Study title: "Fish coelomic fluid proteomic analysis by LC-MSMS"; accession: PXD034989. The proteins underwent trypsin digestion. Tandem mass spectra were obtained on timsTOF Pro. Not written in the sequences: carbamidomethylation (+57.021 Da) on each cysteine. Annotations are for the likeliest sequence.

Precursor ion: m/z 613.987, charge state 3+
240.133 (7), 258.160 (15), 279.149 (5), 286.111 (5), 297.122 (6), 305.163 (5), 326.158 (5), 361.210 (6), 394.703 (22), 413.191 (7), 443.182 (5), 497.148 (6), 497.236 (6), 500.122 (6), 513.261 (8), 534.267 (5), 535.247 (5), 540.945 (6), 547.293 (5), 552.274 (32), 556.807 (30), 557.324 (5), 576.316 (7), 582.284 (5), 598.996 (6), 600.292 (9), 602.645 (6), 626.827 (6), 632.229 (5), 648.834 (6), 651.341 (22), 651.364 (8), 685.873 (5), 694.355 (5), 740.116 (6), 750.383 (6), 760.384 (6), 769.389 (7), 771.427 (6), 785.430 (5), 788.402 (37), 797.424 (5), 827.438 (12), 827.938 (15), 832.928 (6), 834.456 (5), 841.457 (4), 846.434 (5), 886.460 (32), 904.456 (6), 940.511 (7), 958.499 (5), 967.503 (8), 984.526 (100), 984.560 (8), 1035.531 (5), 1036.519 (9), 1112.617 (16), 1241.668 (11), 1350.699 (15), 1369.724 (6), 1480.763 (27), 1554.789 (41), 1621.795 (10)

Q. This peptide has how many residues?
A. 15 residues in total.

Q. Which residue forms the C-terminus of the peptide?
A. R, that is, arginine.

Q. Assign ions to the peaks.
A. 552.274 -> y4, 651.341 -> y5 +V, 788.402 -> y6 +H, 394.703 -> y6^2, 984.526 -> y8 +PV, 1112.617 -> y9 +K, 556.807 -> y9^2, 1241.668 -> y10 +E, 1369.724 -> y11 +Q, 1554.789 -> y13 +GQ, 827.438 -> y14^2 +V, 305.163 -> y2-NH3, 534.267 -> y4-H2O, 535.247 -> y4-NH3, 967.503 -> y8-NH3, 1480.763 -> y12-NH3, 769.389 -> y13-NH3^2, 1035.531 -> b9-NH3, 258.160 -> a2, 827.938 -> y14^2 isotope

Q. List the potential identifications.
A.
1. WVGQQEKPVHVTEFR (confidence 0.99)

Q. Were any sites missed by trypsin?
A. Zero.